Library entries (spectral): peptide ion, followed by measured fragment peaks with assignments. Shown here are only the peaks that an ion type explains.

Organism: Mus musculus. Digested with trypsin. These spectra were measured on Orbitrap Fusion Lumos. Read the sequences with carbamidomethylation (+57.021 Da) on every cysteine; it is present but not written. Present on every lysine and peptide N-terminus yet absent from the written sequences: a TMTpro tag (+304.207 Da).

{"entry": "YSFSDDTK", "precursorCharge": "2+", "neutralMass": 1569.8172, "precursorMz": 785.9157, "ions": [[468.277, 1000, "b1"], [305.214, 952, "tag ion"], [552.367, 773, "y2"], [440.282, 667, "a1"], [451.319, 625, "y1"], [555.309, 590, "b2"], [1019.463, 514, "b6"], [904.436, 464, "b5"], [667.394, 452, "y3"], [1103.550, 338, "y7"], [869.450, 290, "y5"], [674.382, 282, "a3"], [702.379, 202, "b3"], [136.075, 189, "imm Y"], [782.422, 153, "y4"], [527.315, 149, "a2"], [207.112, 125, "SF-28 internal"], [789.409, 111, "b4"], [120.081, 109, "imm F"], [1016.525, 97, "y6"], [684.368, 87, "b3-18"], [537.299, 74, "b2-18"], [235.107, 66, "SF internal"]]}
How sure: 0.99

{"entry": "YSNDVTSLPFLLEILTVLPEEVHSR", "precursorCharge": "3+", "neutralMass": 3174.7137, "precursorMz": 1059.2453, "ions": [[1166.606, 1000, "y10"], [784.379, 964, "b4"], [1053.516, 775, "b7-18"], [853.415, 540, "y7"], [883.447, 499, "b5"], [1184.610, 471, "b8"], [966.497, 408, "y8"], [1279.698, 366, "y11"], [245.128, 353, "PF internal"], [1071.526, 337, "b7"], [358.212, 332, "LPF internal"], [984.495, 296, "b6"], [217.133, 232, "PF-28 internal"], [1065.567, 225, "y9"], [1392.782, 162, "y12"], [468.277, 147, "b1"], [627.320, 128, "y5"], [498.278, 125, "y4"], [1521.824, 123, "y13"], [600.339, 106, "PFLLE internal"], [1156.615, 97, "a8"], [836.389, 96, "y7-17"], [966.484, 95, "b6-18"], [356.145, 94, "PEE internal"], [382.183, 91, "y3-17"], [669.351, 88, "b3"], [120.080, 78, "imm F"], [175.119, 77, "y1"], [1634.906, 76, "y14"], [305.214, 75, "tag ion"], [555.310, 74, "b2"], [471.296, 73, "LPFL internal"], [455.213, 72, "PEEV internal"], [592.273, 64, "PEEVH internal"], [110.071, 59, "imm H"], [399.209, 59, "y3"], [243.134, 58, "LE internal"], [1043.531, 52, "a7"], [215.139, 52, "LT internal"], [1428.731, 51, "b10"], [227.175, 47, "LL internal"], [356.218, 45, "LLE internal"], [197.128, 43, "LT-18 internal"], [227.102, 43, "PE internal"], [1261.682, 40, "y11-18"], [199.180, 40, "LL-28 internal"], [949.474, 38, "y8-17"], [225.098, 36, "HS internal"], [262.151, 34, "y2"], [237.134, 34, "VH internal"], [211.144, 33, "LP internal"], [201.123, 33, "VT internal"], [310.212, 33, "VLP internal"], [1541.817, 32, "b11"], [756.362, 31, "y6"], [1281.665, 31, "b9"], [136.075, 30, "imm Y"], [713.421, 29, "PFLLEI internal"], [1503.809, 29, "y13-18"], [173.128, 25, "VT-28 internal"], [439.256, 25, "VLPE internal"], [855.449, 24, "a5"], [440.283, 24, "a1"]]}
How sure: 0.99

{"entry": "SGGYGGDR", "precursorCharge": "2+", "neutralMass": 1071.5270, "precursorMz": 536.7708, "ions": [[175.119, 1000, "y1"], [506.289, 268, "b3"], [136.075, 234, "imm Y"], [158.092, 208, "y1-17"], [387.162, 203, "y4-17"], [681.294, 126, "y7"], [273.119, 126, "y2-17"], [641.356, 117, "a4"], [669.352, 109, "b4"], [330.140, 107, "y3-17"], [726.373, 94, "b5"], [404.188, 77, "y4"], [664.268, 71, "y7-17"], [112.087, 69, "imm R-17"], [305.214, 61, "tag ion"], [393.140, 60, "YGGD internal"], [392.246, 56, "b1"], [567.251, 55, "y5"], [624.272, 53, "y6"], [550.225, 51, "y5-17"], [783.394, 48, "b6"], [449.268, 47, "b2"], [607.246, 41, "y6-17"], [230.077, 39, "GGD internal"], [347.167, 37, "y3"], [278.113, 37, "GGY internal"], [335.134, 37, "GGYG internal"], [290.146, 33, "y2"], [157.108, 23, "y1-18"], [272.135, 21, "y2-18"]]}
How sure: 0.99

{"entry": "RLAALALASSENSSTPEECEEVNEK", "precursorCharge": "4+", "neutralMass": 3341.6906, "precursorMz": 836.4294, "ions": [[1387.814, 1000, "b11"], [451.319, 946, "y1"], [1084.714, 887, "b8"], [305.214, 775, "tag ion"], [507.341, 711, "b7^2"], [1171.750, 382, "b9"], [323.225, 338, "b3^2"], [356.144, 331, "PEE internal"], [1013.679, 308, "b7"], [577.371, 308, "b9-18^2"], [450.801, 299, "b6^2"], [1570.888, 272, "b13-18"], [900.589, 258, "b6"], [829.461, 241, "b14-18^2"], [562.352, 232, "y2-18"], [829.557, 229, "b5"], [629.894, 228, "b10^2"], [883.566, 224, "b6-17"], [620.887, 209, "b10-18^2"], [401.110, 177, "EEC-18 internal"], [794.952, 173, "b13^2"], [751.431, 173, "b12^2"], [793.469, 164, "y4"], [1056.714, 162, "a8"], [685.411, 160, "b11-18^2"], [331.124, 136, "SEN internal"], [838.466, 133, "b14^2"], [419.123, 132, "EEC internal"], [801.563, 127, "a5"], [461.318, 121, "b1"]]}
How sure: 0.99